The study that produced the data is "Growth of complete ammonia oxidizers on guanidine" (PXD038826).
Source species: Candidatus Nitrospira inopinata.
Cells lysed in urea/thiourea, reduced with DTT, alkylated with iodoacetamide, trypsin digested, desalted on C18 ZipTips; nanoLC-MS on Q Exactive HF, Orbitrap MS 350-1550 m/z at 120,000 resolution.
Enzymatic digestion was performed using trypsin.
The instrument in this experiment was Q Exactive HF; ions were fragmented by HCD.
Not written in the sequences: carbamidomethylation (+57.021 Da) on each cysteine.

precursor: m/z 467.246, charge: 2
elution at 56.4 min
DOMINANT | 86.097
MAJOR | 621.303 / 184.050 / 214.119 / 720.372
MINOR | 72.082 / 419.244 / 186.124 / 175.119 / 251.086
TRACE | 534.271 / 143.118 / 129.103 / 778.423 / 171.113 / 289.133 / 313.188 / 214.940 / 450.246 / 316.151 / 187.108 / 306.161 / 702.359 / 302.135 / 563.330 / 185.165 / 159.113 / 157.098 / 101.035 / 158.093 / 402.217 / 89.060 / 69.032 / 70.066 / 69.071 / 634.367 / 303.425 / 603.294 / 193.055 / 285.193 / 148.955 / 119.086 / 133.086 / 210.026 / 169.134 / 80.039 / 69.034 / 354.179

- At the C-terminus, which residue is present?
  R, arginine.

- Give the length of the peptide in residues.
  8 residues.

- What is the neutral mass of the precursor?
  932.477 Da, calculated as (m/z − 1.00728) × 2.

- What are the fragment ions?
  - imm V, 72.082
- imm L/I, 86.097
- b1+, 101.035
- y1-NH3+, 158.093
- int. VS-CO, 159.113
- y1+, 175.119
- a2+, 186.124
- int. VS, 187.108
- b2+, 214.119
- a3+, 285.193
- y2-NH3+, 289.133
- int. VSD, 302.135
- y2+, 306.161
- b3+, 313.188
- int. SDL, 316.151
- y3-NH3+, 402.217
- y3+, 419.244
- y4+, 534.271
- y5-H2O+, 603.294
- y5+, 621.303
- y6-H2O+, 702.359
- y6+, 720.372

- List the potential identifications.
  (+43.01)-GIVSDLMR - 85%; alternatively none of these - 15%